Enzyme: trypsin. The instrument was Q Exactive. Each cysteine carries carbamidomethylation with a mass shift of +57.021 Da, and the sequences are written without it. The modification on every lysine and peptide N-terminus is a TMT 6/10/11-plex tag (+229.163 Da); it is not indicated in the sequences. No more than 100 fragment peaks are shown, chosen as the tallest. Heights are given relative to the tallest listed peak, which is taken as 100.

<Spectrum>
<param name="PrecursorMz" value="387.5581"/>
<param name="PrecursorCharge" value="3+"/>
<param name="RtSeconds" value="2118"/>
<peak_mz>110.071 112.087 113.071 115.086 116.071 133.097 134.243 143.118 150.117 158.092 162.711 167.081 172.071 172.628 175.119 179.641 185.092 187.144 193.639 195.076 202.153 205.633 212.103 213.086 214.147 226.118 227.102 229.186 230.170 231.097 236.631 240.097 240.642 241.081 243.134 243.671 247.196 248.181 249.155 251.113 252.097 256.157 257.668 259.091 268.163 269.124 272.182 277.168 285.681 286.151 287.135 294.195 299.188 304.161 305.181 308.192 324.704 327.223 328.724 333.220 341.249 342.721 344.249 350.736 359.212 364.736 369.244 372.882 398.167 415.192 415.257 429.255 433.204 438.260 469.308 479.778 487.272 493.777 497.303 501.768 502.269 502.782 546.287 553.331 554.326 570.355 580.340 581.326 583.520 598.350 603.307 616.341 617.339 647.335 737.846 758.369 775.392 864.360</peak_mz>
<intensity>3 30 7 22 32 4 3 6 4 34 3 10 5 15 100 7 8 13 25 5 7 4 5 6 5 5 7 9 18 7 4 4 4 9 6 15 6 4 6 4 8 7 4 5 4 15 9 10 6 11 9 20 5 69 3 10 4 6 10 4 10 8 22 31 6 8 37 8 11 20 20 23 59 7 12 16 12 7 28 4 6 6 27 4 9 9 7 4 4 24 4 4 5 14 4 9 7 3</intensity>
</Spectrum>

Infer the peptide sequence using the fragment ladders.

The 3+ precursor ion, m/z 387.5581, has neutral mass 1159.652 Da.

y ladder, starting at 19.018 for water plus a proton, read from the C-terminus:
y1 175.119: +156.101 = R
y2 304.161: +129.042 = E
y3 433.204: +129.043 = E
y4 546.287: +113.083 = L/I
y5 647.335: +101.048 = T
y6 775.392: +128.057 = Q
Step from the last y ion to MH+: 385.27 = R with the terminal +229.16

Record: peptide RQTIEER, matched; mass 1159.651 Da, calculated. The mass differences alone cannot distinguish L from I.

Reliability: confident
Assigned peaks: 112.087 is immonium R-NH3, 158.092 is y1-NH3, 175.119 is y1, 193.639 is b1 2+, 230.170 is tag ion, 231.097 is internal EE-CO, 241.081 is internal EE-H2O, 243.134 is internal IE, 249.155 is b2-NH3 2+, 257.668 is b2 2+, 259.091 is internal EE, 286.151 is y2-H2O, 287.135 is y2-NH3, 299.188 is b3-H2O 2+, 304.161 is y2, 308.192 is b3 2+, 364.736 is b4 2+, 415.192 is y3-H2O, 429.255 is b5 2+, 433.204 is y3, 493.777 is b6 2+, 497.303 is b2-NH3, 546.287 is y4, 598.350 is b3-NH3, 647.335 is y5, 758.369 is y6-NH3, 775.392 is y6